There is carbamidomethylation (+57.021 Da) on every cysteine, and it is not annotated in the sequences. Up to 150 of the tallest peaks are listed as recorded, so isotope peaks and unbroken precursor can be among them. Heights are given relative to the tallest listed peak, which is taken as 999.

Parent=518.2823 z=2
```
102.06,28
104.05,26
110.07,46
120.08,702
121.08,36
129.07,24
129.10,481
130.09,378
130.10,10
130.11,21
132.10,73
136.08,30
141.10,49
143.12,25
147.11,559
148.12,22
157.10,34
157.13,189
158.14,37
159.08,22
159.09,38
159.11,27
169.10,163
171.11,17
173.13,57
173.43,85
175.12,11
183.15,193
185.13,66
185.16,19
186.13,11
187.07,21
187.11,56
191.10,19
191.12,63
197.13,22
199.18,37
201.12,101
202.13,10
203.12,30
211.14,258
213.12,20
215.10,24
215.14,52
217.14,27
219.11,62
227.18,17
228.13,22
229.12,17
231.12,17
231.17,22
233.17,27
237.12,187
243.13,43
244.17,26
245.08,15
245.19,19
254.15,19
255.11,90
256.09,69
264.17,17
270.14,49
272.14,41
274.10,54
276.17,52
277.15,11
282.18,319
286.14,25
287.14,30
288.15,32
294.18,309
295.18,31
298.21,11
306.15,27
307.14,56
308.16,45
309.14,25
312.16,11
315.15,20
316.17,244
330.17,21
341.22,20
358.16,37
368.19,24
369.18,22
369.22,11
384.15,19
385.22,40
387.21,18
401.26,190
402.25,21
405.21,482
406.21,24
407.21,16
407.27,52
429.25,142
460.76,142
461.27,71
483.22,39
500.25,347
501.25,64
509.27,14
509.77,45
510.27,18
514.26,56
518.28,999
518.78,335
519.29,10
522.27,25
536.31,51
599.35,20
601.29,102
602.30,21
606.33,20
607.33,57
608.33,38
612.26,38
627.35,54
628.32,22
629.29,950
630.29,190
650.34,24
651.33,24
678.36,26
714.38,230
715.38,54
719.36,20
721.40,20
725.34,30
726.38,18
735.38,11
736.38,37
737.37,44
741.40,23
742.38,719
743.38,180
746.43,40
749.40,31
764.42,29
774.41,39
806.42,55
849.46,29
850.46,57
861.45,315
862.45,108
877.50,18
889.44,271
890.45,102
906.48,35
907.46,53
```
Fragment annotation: 102.06 [Imm-E], 120.08 [Imm-F], 121.08 [Imm-F M+1], 129.10 [y1-H2O], 130.09 [y1-NH3], 130.11 [y1-H2O M+1], 147.11 [y1], 148.12 [y1 M+1], 201.12 [internal-LD-CO], 202.13 [internal-LD-CO M+1], 215.14 [internal-EL-CO], 229.12 [internal-LD], 243.13 [internal-EL], 245.08 [internal-DE], 255.11 [b2-NH3], 272.14 [b2], 276.17 [y2-H2O], 277.15 [y2-NH3], 294.18 [y2], 295.18 [y2 M+1], 306.15 [b5-H2O++], 315.15 [b5++], 358.16 [internal-LDE], 368.19 [b3-NH3], 385.22 [b3], 407.27 [y3], 460.76 [y7++], 461.27 [y7++ M+1], 483.22 [b4-NH3], 500.25 [b4], 501.25 [b4 M+1], 509.27 [prec-H2O++], 509.77 [prec-NH3++], 510.27 [prec-NH3++ M+1], 514.26 [internal-RLDE], 536.31 [y4], 601.29 [a5], 602.30 [a5 M+1], 612.26 [b5-NH3], 629.29 [b5], 630.29 [b5 M+1], 651.33 [y5], 714.38 [a6], 715.38 [a6 M+1], 725.34 [b6-NH3], 742.38 [b6], 743.38 [b6 M+1], 764.42 [y6], 861.45 [a7], 862.45 [a7 M+1], 889.44 [b7], 890.45 [b7 M+1]
Proposed peptide: DRLDELFK (90%)
Modified residues: none
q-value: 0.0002
Precursor neutral mass: 1034.550 Da

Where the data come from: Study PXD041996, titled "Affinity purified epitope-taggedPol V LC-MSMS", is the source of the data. Sample origin: Arabidopsis thaliana. Sample details: strain: T87 cell line; material: cultured cells; genotype: stably expressing 3xFLAG-10xHis-NRPE1 and GFP; extract: anti-FLAG affinity purified Pol V complex; medium: JPL3 medium. Digested with trypsin. Fragmentation by HCD; spectra measured on Q Exactive.